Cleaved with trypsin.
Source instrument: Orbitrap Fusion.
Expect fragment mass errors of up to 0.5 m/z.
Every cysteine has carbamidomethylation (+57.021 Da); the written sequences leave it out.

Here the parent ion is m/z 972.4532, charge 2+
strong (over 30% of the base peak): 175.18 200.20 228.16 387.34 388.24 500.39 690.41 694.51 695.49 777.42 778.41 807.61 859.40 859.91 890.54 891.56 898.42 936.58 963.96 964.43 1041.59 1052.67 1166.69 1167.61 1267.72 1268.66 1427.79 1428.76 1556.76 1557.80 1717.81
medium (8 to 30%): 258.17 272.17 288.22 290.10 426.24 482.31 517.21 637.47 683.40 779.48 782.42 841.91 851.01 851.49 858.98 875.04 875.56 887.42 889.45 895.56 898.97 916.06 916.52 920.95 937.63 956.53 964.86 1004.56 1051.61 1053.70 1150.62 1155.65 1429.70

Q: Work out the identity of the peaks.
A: 175.18 y1, 288.22 y2, 387.34 y3, 500.39 y4, 637.47 y5, 694.51 y6, 807.61 y7, 936.58 y8, 1051.61 y9, 1166.69 y10, 1267.72 y11, 1427.79 y12, 1556.76 y13, 858.98 y14²⁺, 228.16 b2, 388.24 b3, 517.21 b4, 1557.80 b13, 200.20 a2, 695.49 y6 isotope, 937.63 y8 isotope, 1167.61 y10 isotope, 1268.66 y11 isotope

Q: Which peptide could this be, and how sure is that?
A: NLCECTDDELGHLVIR
How sure: 0.99
Next best: n/a

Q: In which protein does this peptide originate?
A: Uncharacterized protein (Nmar_1164, A9A5Q5), residues 133 to 148.

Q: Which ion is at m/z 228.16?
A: m/z 228.16, ion b2, the first 2 residues (NL), charge 1+.

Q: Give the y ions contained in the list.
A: y1, y2, y3, y4, y5, y6, y7, y8, y9, y10, y11, y12, y13 and y14.

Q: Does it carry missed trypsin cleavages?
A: None were missed.